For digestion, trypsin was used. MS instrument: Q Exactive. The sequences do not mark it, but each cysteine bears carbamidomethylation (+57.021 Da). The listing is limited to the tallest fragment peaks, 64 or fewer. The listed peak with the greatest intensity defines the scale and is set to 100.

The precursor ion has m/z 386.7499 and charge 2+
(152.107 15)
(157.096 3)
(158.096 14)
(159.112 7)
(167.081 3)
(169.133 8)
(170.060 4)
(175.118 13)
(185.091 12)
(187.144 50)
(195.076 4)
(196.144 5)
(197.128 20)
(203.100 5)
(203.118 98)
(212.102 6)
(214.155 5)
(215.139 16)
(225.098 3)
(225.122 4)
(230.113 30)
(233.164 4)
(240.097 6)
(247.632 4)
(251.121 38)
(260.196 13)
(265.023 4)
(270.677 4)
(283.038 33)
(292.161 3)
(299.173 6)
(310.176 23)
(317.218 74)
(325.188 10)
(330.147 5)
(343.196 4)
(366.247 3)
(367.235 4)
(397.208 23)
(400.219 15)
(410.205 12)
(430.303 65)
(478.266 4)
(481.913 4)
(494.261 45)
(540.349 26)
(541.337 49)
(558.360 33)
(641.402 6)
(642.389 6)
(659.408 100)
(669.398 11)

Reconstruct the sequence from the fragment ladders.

A precursor at m/z 386.7499 with charge 2+ means a neutral mass of 771.485 Da.

Reading from the C-terminal end, the y series starts at water plus a proton (19.018):
y2 260.196: +241.178 = a gap (could be K + L/I, in either order)
y3 317.218: +57.022 = G
y4 430.303: +113.085 = L/I
y5 558.360: +128.057 = Q
y6 659.408: +101.048 = T
Final y -> MH+: 113.08 = L/I

Stepping through the b ions from the N-terminus, beginning from a proton (1.007):
b2 215.139: +214.132 = a gap (could be L/I + T, in either order)
b3 343.196: +128.057 = Q

These steps get as far as LTQLG[241.178], leaving the gaps open. L is written for L/I.

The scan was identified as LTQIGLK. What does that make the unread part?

241.178: LK, 241.179 by calculation
Its calculated mass is 771.485 Da, and the precursor gives 771.485.

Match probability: 99%
Peak identities: 187.144 a2 | 197.128 b2-H2O | 212.102 internal TQ-H2O | 215.139 b2 | 230.113 internal TQ | 260.196 y2 | 299.173 internal QIG | 317.218 y3 | 325.188 b3-H2O | 343.196 b3 | 400.219 internal TQIG | 430.303 y4 | 541.337 y5-NH3 | 558.360 y5 | 641.402 y6-H2O | 659.408 y6